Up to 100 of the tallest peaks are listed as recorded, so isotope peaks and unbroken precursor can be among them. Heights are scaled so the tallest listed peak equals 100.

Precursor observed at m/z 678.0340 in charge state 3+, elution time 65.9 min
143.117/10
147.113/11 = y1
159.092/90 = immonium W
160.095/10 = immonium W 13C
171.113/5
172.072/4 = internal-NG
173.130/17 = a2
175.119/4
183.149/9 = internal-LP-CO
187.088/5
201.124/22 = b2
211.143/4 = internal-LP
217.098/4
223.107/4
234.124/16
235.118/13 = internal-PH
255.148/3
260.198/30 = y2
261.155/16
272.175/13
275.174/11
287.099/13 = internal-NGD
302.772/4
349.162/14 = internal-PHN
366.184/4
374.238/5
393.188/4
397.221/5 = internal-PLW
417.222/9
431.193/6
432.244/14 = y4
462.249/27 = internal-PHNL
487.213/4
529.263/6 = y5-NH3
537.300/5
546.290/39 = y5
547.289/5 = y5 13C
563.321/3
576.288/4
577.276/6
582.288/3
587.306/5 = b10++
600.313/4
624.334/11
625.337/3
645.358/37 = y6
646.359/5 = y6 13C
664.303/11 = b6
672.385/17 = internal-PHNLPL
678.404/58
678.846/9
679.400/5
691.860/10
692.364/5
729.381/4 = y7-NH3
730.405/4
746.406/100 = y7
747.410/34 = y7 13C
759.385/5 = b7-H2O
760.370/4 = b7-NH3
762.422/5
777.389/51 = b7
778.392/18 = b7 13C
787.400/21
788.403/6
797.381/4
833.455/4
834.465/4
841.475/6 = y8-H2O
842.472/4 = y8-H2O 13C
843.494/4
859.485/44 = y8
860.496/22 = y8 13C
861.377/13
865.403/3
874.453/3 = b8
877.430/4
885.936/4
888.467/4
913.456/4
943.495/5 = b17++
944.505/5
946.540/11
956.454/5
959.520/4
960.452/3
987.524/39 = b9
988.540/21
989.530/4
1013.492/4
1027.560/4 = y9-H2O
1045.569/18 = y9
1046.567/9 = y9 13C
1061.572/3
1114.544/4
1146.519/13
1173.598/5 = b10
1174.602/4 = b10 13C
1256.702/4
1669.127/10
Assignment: VTDPHNLPLWLTVNGDLK
Confidence: 99%
Competing matches: none close
Mods: none
Molecular formula: C93H146N24O27
Mass error: +0.6 ppm
Cleavages seen: 12 of 17
Precursor neutral mass: 2031.080 Da
Residues whose order the peaks leave open: V1-T2, D3-N6, G15-D16

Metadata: Sample species: Drosophila melanogaster. Experimental condition: material: flight muscle. Digestion was done with trypsin. Tandem mass spectra were obtained on Q Exactive HF by means of HCD fragmentation.